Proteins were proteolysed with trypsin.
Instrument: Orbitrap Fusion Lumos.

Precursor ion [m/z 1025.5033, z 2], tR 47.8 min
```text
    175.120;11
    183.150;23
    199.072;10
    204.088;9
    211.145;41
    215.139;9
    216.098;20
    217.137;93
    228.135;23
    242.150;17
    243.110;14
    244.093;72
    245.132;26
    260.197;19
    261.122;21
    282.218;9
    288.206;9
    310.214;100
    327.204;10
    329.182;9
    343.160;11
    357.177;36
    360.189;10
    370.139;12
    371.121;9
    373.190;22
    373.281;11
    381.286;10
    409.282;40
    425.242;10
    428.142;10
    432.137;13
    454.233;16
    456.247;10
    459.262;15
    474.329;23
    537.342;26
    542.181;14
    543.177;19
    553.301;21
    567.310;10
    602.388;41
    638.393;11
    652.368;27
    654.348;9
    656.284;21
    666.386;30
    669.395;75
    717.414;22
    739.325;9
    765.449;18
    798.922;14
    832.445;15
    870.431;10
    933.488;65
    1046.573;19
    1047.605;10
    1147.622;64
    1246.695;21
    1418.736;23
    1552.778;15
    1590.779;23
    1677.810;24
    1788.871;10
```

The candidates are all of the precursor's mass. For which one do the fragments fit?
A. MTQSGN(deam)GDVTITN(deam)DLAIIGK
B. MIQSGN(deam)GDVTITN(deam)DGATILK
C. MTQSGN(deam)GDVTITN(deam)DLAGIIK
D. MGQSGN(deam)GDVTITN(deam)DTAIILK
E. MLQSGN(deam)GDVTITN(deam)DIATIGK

B
The counts of b and y ions that match are 0 for A, 15 for B, 2 for C, 2 for D and 12 for E.

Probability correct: 0.98
Peak labels: {"217.137": "a2", "244.093": "int DGA", "245.132": "b2", "260.197": "y2", "329.182": "int IQS", "373.190": "b3", "373.281": "y3", "474.329": "y4", "602.388": "y6", "717.414": "y7", "832.445": "y8", "933.488": "y9", "1046.573": "y10", "1147.622": "y11", "1246.695": "y12", "1418.736": "y14", "1590.779": "y16", "1677.810": "y17"}